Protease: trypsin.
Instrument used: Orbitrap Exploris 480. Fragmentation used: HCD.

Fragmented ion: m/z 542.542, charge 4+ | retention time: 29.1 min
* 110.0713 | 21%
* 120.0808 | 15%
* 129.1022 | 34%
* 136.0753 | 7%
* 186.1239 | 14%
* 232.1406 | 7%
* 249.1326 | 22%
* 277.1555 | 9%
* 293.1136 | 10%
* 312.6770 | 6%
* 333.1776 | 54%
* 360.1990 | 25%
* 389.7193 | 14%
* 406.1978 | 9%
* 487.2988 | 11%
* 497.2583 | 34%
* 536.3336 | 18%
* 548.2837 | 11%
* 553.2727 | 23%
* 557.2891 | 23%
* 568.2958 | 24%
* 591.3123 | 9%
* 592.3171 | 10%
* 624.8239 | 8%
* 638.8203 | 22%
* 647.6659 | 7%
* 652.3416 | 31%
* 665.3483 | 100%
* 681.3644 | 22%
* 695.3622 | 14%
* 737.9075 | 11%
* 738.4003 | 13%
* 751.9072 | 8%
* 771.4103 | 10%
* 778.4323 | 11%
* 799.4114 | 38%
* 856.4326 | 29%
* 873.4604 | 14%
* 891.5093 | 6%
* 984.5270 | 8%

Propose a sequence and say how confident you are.
(-17.03)-QAVRDVFGKEYLLPAHQGR 99%

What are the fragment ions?
110.0713 = imm(H), 120.0808 = imm(F), 136.0753 = imm(Y), 186.1239 = int(GK), 232.1406 = y2, 249.1326 = y4(2+), 277.1555 = int(YL), 293.1136 = int(EY), 333.1776 = y6(2+), 360.1990 = y3, 389.7193 = y7(2+), 406.1978 = int(EYL), 497.2583 = y4, 548.2837 = b10-H2O(2+), 553.2727 = b5, 557.2891 = b10(2+), 568.2958 = y5, 592.3171 = y10(2+), 638.8203 = b11(2+), 652.3416 = b6, 665.3483 = y6, 695.3622 = b12(2+), 751.9072 = b13(2+), 771.4103 = a7, 778.4323 = y7, 799.4114 = b7, 856.4326 = b8, 891.5093 = y8, 984.5270 = b9